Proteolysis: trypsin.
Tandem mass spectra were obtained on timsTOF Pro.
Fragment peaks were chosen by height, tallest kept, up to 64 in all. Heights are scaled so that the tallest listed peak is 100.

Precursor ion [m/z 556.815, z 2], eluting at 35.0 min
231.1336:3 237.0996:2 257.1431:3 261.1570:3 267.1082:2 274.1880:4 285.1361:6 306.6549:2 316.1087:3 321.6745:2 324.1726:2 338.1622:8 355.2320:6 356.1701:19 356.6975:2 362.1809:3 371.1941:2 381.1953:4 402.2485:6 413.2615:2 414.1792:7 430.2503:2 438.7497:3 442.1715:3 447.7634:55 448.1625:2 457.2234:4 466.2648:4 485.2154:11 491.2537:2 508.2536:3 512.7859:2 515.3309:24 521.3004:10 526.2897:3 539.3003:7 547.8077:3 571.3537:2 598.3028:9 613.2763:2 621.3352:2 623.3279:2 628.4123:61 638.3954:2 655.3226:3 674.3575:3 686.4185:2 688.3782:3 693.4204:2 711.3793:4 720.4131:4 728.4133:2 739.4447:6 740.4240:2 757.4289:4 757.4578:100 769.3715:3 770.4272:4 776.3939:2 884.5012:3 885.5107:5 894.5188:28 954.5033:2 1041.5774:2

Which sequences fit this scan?
AFHELLQVR 99%

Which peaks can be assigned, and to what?
mz,ion
274.1880,y2
402.2485,y3
515.3309,y4
628.4123,y5
757.4578,y6
894.5188,y7
447.7634,y7(2+)
1041.5774,y8
521.3004,y8(2+)
356.1701,b3
485.2154,b4
598.3028,b5
711.3793,b6
739.4447,y6-18
740.4240,y6-17
438.7497,y7-18(2+)
512.7859,y8-17(2+)
338.1622,b3-18
457.2234,a4
547.8077,p-18(2+)
267.1082,int. HE
285.1361,int. FH
355.2320,int. LLQ
414.1792,int. FHE

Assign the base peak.
Peak m/z 757.4578 -> y6: the last 6 residues (ELLQVR), charge 1+.

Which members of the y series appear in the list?
y2, y3, y4, y5, y6, y7 and y8.